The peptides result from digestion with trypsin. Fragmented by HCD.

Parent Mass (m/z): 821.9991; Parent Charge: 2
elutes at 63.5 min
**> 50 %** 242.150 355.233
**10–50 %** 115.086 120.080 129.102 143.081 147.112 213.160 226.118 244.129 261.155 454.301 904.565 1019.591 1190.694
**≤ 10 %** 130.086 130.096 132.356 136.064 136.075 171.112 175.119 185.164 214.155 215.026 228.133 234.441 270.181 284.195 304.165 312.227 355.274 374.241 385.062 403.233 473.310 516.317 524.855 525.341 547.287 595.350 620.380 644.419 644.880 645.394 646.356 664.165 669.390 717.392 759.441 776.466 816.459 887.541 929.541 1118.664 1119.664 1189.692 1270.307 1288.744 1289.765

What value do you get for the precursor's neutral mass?
1641.984 Da, which is the difference m/z − 1.00728 multiplied by 2.

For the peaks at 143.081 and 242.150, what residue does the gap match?
Observed 99.069, residue mass 99.068, matched to valine (V).

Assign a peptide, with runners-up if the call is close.
1) [+43.0058]-VVLVAVDKGVFVLNK	99%

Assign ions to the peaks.
- a1, 115.086
- immonium F, 120.080
- y1-H2O, 129.102
- y1-NH3, 130.086
- b1, 143.081
- y1, 147.112
- internal-VA, 171.112
- internal-VL-CO, 185.164
- internal-VL, 213.160
- a2, 214.155
- internal-LN, 228.133
- b2, 242.150
- y2-NH3, 244.129
- y2, 261.155
- internal-VAV, 270.181
- internal-LVA, 284.195
- internal-GVF, 304.165
- internal-VLV, 312.227
- b3, 355.233
- y3, 374.241
- internal-GVFV, 403.233
- b4, 454.301
- y4, 473.310
- b5, 525.341
- y11++, 595.350
- y5, 620.380
- y12++, 644.880
- y7-NH3, 759.441
- y7, 776.466
- y8-NH3, 887.541
- y8, 904.565
- y9, 1019.591
- y10, 1118.664
- y11, 1189.692
- y12, 1288.744

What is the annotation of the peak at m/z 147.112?
m/z 147.112 is labelled y1, which refers to the last residue (K), charge 1+.

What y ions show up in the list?
y1, y2, y3, y4, y5, y7, y8, y9, y10, y11 and y12.

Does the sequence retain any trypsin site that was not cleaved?
The enzyme failed to cut after K8, giving a count of 1.

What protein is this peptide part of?
Complement C3 (C3, P01024), residues 593 to 607.